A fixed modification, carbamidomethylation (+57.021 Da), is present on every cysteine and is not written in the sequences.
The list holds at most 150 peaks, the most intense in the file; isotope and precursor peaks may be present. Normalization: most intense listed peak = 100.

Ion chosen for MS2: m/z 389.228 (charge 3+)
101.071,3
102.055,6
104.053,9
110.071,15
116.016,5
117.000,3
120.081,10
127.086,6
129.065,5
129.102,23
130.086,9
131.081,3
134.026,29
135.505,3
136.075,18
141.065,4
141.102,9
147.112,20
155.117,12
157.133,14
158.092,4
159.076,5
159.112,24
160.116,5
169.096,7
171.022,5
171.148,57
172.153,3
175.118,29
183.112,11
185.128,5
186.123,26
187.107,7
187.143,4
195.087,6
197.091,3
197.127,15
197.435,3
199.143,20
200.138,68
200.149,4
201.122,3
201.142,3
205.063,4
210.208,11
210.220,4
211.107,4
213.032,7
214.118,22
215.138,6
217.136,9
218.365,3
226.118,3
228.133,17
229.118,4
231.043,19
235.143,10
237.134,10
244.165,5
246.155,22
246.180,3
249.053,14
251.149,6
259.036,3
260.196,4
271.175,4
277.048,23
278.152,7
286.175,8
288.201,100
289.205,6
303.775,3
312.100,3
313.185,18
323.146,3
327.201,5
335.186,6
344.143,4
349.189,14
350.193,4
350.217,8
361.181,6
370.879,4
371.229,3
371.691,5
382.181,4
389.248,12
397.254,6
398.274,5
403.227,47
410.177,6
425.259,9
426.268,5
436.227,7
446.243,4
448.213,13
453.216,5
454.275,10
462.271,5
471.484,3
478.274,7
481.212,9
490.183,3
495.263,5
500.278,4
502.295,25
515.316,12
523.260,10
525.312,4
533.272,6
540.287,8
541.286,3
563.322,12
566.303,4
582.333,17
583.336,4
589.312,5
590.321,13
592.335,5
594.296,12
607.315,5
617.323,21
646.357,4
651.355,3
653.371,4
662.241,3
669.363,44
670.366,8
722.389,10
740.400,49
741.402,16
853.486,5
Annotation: 110.071: Imm-H; 129.102: y1-H2O; 130.086: y1-NH3; 147.112: y1; 171.148: a2; 172.153: a2 isotope; 199.143: b2; 200.149: b2 isotope; 260.196: y2; 313.185: b3; 323.146: internal GAGH; 327.201: internal VNI; 335.186: y7++; 397.254: y3; 398.274: a4; 426.268: b4; 454.275: y4; 525.312: y5; 582.333: y6; 583.336: precursor++; 651.355: y7-H2O; 669.363: y7; 670.366: y7 isotope; 722.389: y8-H2O; 740.400: y8; 741.402: y8 isotope; 853.486: y9
Likeliest peptide: VVNIASGAGHLK
Estimated confidence: 0.99
Modified residues: none
Elemental formula: C51H88N16O15
Calculated monoisotopic mass: 1164.6615 Da
Matched intensity: 26%
Measured neutral mass: 1164.662 Da
Order not fixed by the main ion series: none

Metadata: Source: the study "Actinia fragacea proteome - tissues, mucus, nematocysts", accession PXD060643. The biological source of the sample is Actinia fragacea. The sample: extract: SDT buffer protein extract, trypsin digest. Proteolysis: trypsin. Data were collected on Q Exactive HF.